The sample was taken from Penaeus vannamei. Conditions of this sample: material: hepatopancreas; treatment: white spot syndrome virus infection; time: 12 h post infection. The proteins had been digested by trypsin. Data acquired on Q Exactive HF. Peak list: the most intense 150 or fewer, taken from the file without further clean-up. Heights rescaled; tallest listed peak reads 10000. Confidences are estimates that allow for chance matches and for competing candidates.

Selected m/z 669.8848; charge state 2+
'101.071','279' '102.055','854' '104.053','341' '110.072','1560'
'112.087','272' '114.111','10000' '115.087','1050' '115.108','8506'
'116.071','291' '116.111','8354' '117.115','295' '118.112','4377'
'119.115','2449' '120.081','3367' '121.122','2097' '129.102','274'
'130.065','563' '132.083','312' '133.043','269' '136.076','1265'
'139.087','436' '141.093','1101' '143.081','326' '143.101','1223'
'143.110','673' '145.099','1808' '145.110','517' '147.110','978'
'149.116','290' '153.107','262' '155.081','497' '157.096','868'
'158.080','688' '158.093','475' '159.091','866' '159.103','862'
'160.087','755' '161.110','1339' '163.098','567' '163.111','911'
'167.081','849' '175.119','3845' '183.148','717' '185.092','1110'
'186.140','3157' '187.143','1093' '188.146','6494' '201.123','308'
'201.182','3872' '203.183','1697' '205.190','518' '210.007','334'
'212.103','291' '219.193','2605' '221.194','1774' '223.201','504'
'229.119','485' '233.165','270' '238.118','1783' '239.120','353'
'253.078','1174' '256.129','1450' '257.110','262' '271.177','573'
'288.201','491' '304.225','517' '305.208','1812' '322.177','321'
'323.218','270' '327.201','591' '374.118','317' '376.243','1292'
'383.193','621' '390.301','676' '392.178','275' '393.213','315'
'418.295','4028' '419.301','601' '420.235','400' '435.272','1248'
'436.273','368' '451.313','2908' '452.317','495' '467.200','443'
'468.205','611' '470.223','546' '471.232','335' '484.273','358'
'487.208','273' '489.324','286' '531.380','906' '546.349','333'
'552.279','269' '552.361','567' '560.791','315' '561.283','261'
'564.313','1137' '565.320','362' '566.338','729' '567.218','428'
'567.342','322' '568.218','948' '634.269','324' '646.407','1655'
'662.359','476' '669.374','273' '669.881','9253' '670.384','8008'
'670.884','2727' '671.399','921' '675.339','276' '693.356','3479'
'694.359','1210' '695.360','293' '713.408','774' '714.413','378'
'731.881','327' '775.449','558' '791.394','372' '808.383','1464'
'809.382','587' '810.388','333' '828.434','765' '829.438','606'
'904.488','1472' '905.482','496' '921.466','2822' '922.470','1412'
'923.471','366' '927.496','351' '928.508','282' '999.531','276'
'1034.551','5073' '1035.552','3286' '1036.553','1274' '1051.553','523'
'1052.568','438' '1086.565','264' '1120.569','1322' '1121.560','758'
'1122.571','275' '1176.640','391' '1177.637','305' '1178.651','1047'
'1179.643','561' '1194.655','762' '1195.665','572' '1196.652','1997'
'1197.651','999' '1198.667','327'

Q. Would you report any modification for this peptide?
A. Yes, it bears an iTRAQ 8-plex tag on the N-terminus.

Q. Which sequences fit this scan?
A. [+304.2054]-LIDEEFLR
Confidence: confident
Also possible: n/a

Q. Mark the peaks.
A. 175.119 [y1], 288.201 [y2], 435.272 [y3], 564.313 [y4], 693.356 [y5], 808.383 [y6], 921.466 [y7], 418.295 [b1], 531.380 [b2], 646.407 [b3], 775.449 [b4], 904.488 [b5], 1051.553 [b6], 158.093 [y1-NH3], 271.177 [y2-NH3], 675.339 [y5-H2O], 390.301 [a1], 669.881 [prec²⁺], 374.118 [int(DEE)], 102.055 [E immonium], 112.087 [R-NH3 immonium], 114.111 [reporter], 115.108 [reporter], 116.111 [reporter], 117.115 [reporter], 118.112 [reporter], 119.115 [reporter], 121.122 [reporter], 419.301 [b1 isotope], 436.273 [y3 isotope], 565.320 [y4 isotope], 670.384 [prec²⁺ isotope], 670.884 [prec²⁺ 2nd isotope], 694.359 [y5 isotope], 695.360 [y5 2nd isotope], 809.382 [y6 isotope], 810.388 [y6 2nd isotope], 922.470 [y7 isotope], 923.471 [y7 2nd isotope]

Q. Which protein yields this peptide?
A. Phosducin domain-containing protein (C7M84_018179, A0A423SI13), residues 124 to 131.

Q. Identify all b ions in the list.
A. b1, b2, b3, b4, b5 and b6.

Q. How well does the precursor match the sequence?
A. Theoretical m/z = 669.8822, thus error = +3.9 ppm.